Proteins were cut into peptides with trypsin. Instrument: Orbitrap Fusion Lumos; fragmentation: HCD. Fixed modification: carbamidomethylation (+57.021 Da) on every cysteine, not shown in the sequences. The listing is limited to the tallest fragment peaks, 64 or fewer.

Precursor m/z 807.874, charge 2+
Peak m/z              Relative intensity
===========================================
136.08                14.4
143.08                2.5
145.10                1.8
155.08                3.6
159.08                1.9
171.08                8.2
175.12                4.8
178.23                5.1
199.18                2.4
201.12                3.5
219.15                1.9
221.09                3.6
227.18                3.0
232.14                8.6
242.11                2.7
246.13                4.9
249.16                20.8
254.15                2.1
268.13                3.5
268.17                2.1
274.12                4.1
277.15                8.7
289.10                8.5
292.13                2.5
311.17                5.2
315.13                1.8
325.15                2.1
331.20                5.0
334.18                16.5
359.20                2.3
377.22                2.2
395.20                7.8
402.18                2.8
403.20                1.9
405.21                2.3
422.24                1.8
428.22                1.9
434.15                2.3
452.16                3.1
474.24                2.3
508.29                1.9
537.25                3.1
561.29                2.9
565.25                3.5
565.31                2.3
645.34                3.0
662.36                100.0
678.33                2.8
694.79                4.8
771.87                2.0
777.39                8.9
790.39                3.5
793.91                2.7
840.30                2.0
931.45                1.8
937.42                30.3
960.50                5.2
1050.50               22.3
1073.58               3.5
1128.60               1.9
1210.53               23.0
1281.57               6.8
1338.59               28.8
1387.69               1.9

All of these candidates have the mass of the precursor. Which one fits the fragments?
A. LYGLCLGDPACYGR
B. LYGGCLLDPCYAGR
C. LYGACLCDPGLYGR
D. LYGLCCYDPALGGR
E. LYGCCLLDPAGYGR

C = LYGACLCDPGLYGR. Matched b and y ions stand at 8 for A, 7 for B, 17 for C, 6 for D and 7 for E.

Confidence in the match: very strong
Identified fragments: 662.36 y6, 937.42 y8, 1338.59 y12, 1210.53 y10, 1050.50 y9, 249.16 a2, 334.18 b3, 136.08 Y immonium, 777.39 y7, 277.15 b2, 232.14 y2, 289.10 GAC internal, 395.20 y3, 1281.57 y11, 246.13 CL-CO internal, 175.12 y1, 274.12 CL internal, 221.09 YG internal, 155.08 PG internal, 565.25 b5, 452.16 YGAC internal, 537.25 a5, 645.34 y6-NH3, 678.33 b6, 402.18 GACL internal, 292.13 YGA internal, 434.15 CLC internal, 405.21 b4, 565.31 y5, 377.22 a4, 268.17 PGL internal, 508.29 y4